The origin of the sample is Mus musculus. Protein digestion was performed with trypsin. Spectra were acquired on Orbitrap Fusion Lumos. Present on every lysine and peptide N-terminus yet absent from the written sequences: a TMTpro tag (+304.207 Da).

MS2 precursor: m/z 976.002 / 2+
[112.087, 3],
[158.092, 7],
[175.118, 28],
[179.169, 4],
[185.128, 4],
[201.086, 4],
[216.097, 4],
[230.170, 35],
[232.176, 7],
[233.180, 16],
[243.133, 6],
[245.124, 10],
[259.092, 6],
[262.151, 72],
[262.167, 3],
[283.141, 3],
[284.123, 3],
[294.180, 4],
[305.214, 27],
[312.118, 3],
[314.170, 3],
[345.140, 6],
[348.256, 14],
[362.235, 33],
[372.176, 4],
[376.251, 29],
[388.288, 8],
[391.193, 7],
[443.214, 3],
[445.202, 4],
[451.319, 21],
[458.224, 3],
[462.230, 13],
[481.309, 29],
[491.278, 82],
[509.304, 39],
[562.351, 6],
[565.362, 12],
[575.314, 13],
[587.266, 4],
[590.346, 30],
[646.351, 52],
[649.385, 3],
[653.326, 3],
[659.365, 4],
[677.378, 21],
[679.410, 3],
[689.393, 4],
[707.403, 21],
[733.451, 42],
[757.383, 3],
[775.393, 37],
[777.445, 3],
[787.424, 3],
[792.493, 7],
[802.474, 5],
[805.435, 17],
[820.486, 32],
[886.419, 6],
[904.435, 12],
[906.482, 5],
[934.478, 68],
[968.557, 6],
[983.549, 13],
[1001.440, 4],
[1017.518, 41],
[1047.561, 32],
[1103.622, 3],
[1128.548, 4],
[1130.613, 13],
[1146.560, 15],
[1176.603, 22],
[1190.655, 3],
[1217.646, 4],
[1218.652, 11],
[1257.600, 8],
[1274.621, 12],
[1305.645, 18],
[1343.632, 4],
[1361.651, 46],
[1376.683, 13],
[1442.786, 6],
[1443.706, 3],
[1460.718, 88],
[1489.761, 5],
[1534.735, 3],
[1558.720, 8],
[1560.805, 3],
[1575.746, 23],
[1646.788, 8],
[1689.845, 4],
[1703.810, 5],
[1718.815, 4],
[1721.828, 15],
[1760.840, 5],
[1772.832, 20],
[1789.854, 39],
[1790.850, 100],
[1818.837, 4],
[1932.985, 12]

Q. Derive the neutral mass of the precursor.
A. Neutral mass = 2 × (m/z − 1.00728) = 1949.989 Da.

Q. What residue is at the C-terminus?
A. Arginine (R)

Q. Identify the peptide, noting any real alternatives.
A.
  ADVSQELEEALAESR | 0.99

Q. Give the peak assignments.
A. 1460.718 = y13; 491.278 = b2; 262.151 = y2; 934.478 = b6; 646.351 = y6; 1361.651 = y12; 1017.518 = y9; 775.393 = y7; 1047.561 = b7; 590.346 = b3; 376.251 = b1; 175.118 = y1; 305.214 = intact tag; 1575.746 = y14; 1176.603 = b8; 677.378 = b4; 1305.645 = b9; 805.435 = b5; 1146.560 = y10; 348.256 = a1; 1376.683 = b10; 462.230 = y4; 575.314 = y5; 1274.621 = y11; 904.435 = y8; 245.124 = y2-17; 1257.600 = y11-17; 1558.720 = y14-17; 158.092 = y1-17; 391.193 = y3; 259.092 = EE internal; 562.351 = a3; 243.133 = EL internal; 886.419 = y8-18; 345.140 = SQE internal; 906.482 = a6; 1489.761 = b11; 372.176 = ELE internal; 1128.548 = y10-18; 445.202 = y4-17; 185.128 = AL internal; 201.086 = EA internal; 216.097 = SQ internal; 659.365 = b4-18; 1343.632 = y12-18; 1689.845 = b13; 443.214 = LEEA internal; 1560.805 = b12; 777.445 = a5; 314.170 = EAL internal; 757.383 = y7-18; 458.224 = SQEL internal; 787.424 = b5-18; 1443.706 = y13-17; 649.385 = a4; 112.087 = imm R-17